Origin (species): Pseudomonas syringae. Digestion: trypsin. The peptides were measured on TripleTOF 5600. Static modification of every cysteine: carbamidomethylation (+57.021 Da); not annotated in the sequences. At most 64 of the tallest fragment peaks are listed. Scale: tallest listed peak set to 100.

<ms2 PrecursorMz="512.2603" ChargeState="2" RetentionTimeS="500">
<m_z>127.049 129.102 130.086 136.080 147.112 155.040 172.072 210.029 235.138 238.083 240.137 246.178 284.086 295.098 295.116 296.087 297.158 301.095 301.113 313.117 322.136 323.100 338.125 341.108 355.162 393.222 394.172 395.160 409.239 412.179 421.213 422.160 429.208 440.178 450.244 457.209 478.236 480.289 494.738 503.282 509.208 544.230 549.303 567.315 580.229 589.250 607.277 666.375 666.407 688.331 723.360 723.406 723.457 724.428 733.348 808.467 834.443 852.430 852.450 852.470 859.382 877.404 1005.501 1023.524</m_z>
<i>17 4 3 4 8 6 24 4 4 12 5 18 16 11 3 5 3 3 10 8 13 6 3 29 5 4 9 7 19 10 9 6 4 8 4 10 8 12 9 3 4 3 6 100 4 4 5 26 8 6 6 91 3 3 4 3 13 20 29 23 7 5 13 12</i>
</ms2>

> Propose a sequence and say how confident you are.
#1 GNEGVSAYVK | firm

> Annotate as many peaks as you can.
y5 (567.315), y7 (723.406), y8 (852.450), b4-NH3 (341.108), y6 (666.375), b2 (172.072), y3 (409.239), y2 (246.178), b3-NH3 (284.086), y8-H2O (834.443), int. SAY (322.136), y4 (480.289), b5 (457.209), b3 (301.113), y1 (147.112), b5-NH3 (440.178), b9-H2O (859.382), y5-H2O (549.303), b9 (877.404), y1-H2O (129.102), a5 (429.208), y1-NH3 (130.086), b6 (544.230)

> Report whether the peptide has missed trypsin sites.
No.

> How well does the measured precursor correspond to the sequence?
The m/z should be 512.2589 in theory, so the error is +2.7 ppm.